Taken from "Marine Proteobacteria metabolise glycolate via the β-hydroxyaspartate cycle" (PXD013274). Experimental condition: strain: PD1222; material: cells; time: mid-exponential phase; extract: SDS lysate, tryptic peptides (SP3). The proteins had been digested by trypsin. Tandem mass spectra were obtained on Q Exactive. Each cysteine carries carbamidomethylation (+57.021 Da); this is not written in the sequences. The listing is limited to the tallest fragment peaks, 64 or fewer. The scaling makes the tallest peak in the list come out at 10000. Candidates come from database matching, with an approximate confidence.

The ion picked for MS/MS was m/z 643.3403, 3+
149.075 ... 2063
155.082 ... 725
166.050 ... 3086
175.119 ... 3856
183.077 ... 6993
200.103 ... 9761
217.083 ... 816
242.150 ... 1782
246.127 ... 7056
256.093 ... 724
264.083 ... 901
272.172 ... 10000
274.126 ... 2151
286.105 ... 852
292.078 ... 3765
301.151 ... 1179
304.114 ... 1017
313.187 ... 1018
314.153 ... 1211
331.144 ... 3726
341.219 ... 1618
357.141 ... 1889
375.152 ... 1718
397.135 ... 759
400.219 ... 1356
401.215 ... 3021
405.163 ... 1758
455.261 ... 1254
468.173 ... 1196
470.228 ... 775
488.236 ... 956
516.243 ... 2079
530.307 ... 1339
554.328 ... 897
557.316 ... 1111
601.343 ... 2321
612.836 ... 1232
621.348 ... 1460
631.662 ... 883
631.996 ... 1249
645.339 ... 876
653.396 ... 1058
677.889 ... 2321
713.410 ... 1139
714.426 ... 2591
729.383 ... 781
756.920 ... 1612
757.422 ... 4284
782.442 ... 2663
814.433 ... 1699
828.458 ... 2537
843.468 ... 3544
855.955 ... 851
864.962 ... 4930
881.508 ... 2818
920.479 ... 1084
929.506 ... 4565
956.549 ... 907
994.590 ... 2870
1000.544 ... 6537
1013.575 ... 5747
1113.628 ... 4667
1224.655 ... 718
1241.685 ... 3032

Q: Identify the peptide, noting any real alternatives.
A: {"AQTDSALQLATALKDEPR": "99%"}

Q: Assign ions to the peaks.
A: y(1) 175.119; b(2)-NH3 183.077; b(2) 200.103; internal-TD 217.083; internal-LQ 242.150; y(2) 272.172; internal-TDS-H2O 286.105; b(3) 301.151; internal-TDS 304.114; internal-ALQ 313.187; internal-TDSA 375.152; internal-SALQ 400.219; y(3) 401.215; internal-KDEP 470.228; y(4) 516.243; y(10)(2+) 557.316; y(11)-NH3(2+) 612.836; y(11)(2+) 621.348; y(12)(2+) 677.889; y(13)(2+) 713.410; y(14)(2+) 756.920; y(6) 757.422; y(15)(2+) 814.433; y(7) 828.458; y(16)-H2O(2+) 855.955; y(16)(2+) 864.962; y(17)-NH3(2+) 920.479; y(8) 929.506; y(9) 1000.544; y(10) 1113.628; y(11)-NH3 1224.655; y(11) 1241.685

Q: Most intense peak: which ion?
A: Identity of m/z 272.172: y(2) - the last 2 residues (PR), charge 1+.

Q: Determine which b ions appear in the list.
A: b2 and b3.